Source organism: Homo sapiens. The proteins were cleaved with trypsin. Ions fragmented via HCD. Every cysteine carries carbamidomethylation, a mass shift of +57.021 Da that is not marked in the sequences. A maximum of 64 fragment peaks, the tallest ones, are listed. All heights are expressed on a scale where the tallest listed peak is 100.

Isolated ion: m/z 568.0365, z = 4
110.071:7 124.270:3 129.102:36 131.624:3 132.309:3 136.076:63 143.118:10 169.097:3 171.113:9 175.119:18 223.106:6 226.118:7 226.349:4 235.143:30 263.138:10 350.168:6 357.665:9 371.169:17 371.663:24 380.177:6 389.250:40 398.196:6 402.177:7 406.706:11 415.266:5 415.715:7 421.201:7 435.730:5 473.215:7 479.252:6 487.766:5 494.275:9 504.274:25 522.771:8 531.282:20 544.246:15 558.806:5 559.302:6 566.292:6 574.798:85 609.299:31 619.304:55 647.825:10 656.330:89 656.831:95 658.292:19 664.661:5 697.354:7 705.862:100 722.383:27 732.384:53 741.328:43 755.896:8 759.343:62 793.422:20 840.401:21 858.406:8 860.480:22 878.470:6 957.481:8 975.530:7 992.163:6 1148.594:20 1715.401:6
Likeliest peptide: YTHAANTVVYSSNKIDDTIR at M+1
ID confidence: 90%
Elemental formula: C98H154N28O34 | Theoretical neutral mass: 2267.1182 Da | Bonds covered: 16 of 19 | Protein match: WD repeat-containing protein 82 (WDR82, Q6UXN9) | Protein positions: 71-90 | Taxon: Homo sapiens | Precursor neutral mass: 2268.117 Da (M+1 peak) | Residues whose order the peaks leave open: Y1-H3, T18-I19
Ions assigned: 110.071 immonium H | 136.076 immonium Y | 175.119 y1+ | 235.143 internal VY-CO | 263.138 internal VY | 350.168 internal VYS | 371.169 b7-H2O++ | 371.663 b7-NH3++ | 380.177 b7++ | 389.250 y3+ | 402.177 b3+ | 421.201 b8-NH3++ | 473.215 b4+ | 479.252 b9++ | 487.766 y8++ | 504.274 y4+ | 522.771 y9-NH3++ | 531.282 y9++ | 544.246 b5+ | 566.292 y10-NH3++ | 574.798 y10++ | 619.304 y5+ | 647.825 y11-NH3++ | 656.330 y11++ | 656.831 y11++ isotope | 658.292 b6+ | 697.354 y12-NH3++ | 705.862 y12++ | 732.384 y6+ | 741.328 b7-H2O+ | 759.343 b7+ | 840.401 b8-H2O+ | 858.406 b8+ | 860.480 y7+ | 957.481 b9+ | 1148.594 y10+